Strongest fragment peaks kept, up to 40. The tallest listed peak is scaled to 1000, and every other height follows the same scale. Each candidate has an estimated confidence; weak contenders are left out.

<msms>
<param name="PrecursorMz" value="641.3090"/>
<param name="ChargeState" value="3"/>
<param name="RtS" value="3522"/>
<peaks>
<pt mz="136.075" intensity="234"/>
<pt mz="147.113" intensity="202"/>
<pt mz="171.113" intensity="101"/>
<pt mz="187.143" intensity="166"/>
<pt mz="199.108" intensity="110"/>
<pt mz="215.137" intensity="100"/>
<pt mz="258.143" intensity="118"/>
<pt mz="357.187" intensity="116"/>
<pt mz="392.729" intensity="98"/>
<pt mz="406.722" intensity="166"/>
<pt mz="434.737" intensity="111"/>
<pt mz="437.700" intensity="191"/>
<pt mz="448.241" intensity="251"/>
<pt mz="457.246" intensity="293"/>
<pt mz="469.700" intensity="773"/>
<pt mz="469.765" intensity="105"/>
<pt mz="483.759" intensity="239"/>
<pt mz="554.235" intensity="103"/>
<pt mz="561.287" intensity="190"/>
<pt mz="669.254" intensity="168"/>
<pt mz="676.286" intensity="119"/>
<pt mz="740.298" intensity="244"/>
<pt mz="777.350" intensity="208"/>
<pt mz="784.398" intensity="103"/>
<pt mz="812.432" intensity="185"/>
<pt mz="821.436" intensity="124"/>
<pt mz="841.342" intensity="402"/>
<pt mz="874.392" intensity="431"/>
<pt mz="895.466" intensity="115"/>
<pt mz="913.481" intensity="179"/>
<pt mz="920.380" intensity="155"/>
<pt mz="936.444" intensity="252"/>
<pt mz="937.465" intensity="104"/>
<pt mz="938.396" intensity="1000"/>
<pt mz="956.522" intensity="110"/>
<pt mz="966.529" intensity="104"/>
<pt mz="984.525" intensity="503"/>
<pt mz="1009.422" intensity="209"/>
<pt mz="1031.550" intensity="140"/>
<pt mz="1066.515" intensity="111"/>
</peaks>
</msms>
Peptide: KGHYLNVTAPTADEM[Oxidation]MK [0.50] or KGHYLNVTAPTADEMM[Oxidation]K [0.50]
From protein: Form I ribulose bisphosphate carboxylase large subunit (JAZ07_16005, A0A9E4N5G2)
Precursor neutral mass: 1920.905 Da
Fragment ions, assuming the first: {"imm. Y": 136.075, "y1": 147.113, "PT-CO internal": 171.113, "PT internal": 199.108, "b6 2+": 357.187, "b7 2+": 406.722, "y8-CH4SO 2+": 437.700, "b8-H2O 2+": 448.241, "b8 2+": 457.246, "y8 2+": 469.700, "b9-H2O 2+": 483.759, "y4": 554.235, "y5": 669.254, "y6": 740.298, "b7": 812.432, "y7": 841.342, "y8-CH4SO": 874.392, "b8-H2O": 895.466, "b8": 913.481, "y8-H2O": 920.380, "y8": 938.396, "a9": 956.522, "b9-H2O": 966.529, "b9": 984.525, "y9": 1009.422}

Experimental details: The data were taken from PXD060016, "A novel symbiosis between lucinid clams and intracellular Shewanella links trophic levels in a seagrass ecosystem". Experimental condition: organism: Loripes orbiculatus with symbionts (Candidatus Thiodiazotropha taylori, Shewanella sp.); material: gill tissue; setting: intertidal seagrass sediment. The peptides come from proteins digested with trypsin. Which instrument and fragmentation? Q Exactive HF and HCD.